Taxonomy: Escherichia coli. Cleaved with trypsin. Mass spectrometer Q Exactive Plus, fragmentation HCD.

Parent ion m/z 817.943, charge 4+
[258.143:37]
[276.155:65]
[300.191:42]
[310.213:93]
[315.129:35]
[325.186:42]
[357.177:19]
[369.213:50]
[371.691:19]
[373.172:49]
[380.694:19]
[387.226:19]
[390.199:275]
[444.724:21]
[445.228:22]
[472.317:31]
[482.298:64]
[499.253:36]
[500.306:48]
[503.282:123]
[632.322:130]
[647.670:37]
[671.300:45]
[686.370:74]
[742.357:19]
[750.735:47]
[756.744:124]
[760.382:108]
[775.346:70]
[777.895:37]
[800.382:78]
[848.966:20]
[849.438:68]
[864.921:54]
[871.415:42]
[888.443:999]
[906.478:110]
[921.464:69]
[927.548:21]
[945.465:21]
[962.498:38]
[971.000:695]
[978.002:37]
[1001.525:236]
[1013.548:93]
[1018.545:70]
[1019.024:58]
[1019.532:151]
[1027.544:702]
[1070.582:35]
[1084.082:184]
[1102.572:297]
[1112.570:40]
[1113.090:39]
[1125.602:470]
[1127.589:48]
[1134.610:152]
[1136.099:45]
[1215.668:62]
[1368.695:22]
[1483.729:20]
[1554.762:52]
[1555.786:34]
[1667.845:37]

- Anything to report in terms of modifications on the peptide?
  Modifications to report: none.

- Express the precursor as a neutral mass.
  The calculation (m/z − 1.00728) × 4 returns 3267.743 Da.

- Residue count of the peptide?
  30 amino acid residues.

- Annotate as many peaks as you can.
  {"888.44": "y8", "1027.54": "b19++", "971.00": "b18++", "1125.60": "b21-H2O++", "1102.57": "y10", "390.20": "y3", "1001.53": "y9", "1084.08": "b20++", "1134.61": "b21++", "1019.53": "y28+++", "632.32": "y5", "756.74": "b21+++", "503.28": "y4", "906.48": "b17++", "760.38": "y6", "800.38": "y7-NH3", "686.37": "b7", "1018.55": "b19-H2O++", "276.16": "y2", "482.30": "b5-H2O", "1215.67": "y11", "1019.02": "b19-NH3++", "369.21": "b4-H2O", "373.17": "y3-NH3", "500.31": "b5", "871.42": "y8-NH3", "300.19": "b3", "962.50": "b18-NH3++", "647.67": "b18+++", "777.90": "y14-H2O++", "258.14": "y2-H2O", "315.13": "internal-GQE", "1555.79": "y14-NH3", "445.23": "y8++ isotope", "444.72": "y8++", "927.55": "b9", "848.97": "b16++", "357.18": "internal-ELN", "380.69": "y6++", "387.23": "b4", "371.69": "y6-H2O++"}

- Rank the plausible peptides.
  VLSSIADKLQAGERDLDEIITIAGQELNEK
Reliability: 0.90
Not ruled out: none

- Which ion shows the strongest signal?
  For m/z 888.443, the assignment is y8: the last 8 residues (AGQELNEK), charge 1+.

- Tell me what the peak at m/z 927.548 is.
  The peak at m/z 927.548 belongs to b9, i.e. the first 9 residues (VLSSIADKL), charge 1+.

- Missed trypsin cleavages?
  missed=2; after K8 and R14.